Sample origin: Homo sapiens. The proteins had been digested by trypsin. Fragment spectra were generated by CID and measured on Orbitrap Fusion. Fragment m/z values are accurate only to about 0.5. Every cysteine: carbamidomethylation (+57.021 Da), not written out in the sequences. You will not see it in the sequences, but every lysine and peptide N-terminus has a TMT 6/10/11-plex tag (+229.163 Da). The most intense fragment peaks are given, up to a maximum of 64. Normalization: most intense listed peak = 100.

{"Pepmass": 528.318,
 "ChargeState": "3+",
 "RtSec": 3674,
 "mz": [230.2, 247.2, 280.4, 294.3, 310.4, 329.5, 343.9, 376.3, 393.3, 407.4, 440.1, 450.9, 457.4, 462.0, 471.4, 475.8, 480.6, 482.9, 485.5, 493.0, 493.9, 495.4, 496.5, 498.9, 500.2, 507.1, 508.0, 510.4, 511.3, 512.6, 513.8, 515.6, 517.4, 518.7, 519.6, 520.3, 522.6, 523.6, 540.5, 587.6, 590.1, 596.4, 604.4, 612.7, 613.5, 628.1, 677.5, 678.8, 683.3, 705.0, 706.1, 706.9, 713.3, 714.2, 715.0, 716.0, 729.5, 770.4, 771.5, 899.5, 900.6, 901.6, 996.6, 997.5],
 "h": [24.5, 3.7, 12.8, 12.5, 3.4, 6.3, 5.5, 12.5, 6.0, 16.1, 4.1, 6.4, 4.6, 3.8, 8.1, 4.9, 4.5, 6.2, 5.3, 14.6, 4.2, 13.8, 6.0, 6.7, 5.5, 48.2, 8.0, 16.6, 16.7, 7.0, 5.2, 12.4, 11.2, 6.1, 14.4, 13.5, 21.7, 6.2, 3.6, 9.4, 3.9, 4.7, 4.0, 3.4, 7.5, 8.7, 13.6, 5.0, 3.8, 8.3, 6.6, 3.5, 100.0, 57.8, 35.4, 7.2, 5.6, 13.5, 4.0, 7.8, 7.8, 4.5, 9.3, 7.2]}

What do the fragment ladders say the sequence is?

The precursor sits at m/z 528.318 with charge 3+, so the neutral mass is 1581.932 Da.

For the y series, read from the C-terminus and start from water plus a proton (19.018):
y1 376.3: +357.3 = K(+229.16)
y3 596.4: +220.1 = maybe G + Y; order not shown
y5 770.4: +174.0 = possibly S + S
y6 899.5: +129.1 = E
y7 996.6: +97.1 = P
Intact peptide (MH+) less the final y ion: 586.3 = K(+229.16) with the terminal +229.16

From these steps alone: KPE[174.0][220.1]K.

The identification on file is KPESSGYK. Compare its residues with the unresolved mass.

174.0 Da is SS, whose residues add up to 174.064.
220.1 Da is GY, whose residues add up to 220.085.
Calculated mass 1581.933 Da; observed 1581.932 Da.

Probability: 0.99
Peak annotations:
376.3 y1
596.4 y3
770.4 y5
899.5 y6
996.6 y7
498.9 y7^2+
587.6 b1
294.3 b1^2+
407.4 b3^2+
604.4 b7^2+
771.5 y5 13C
997.5 y7 13C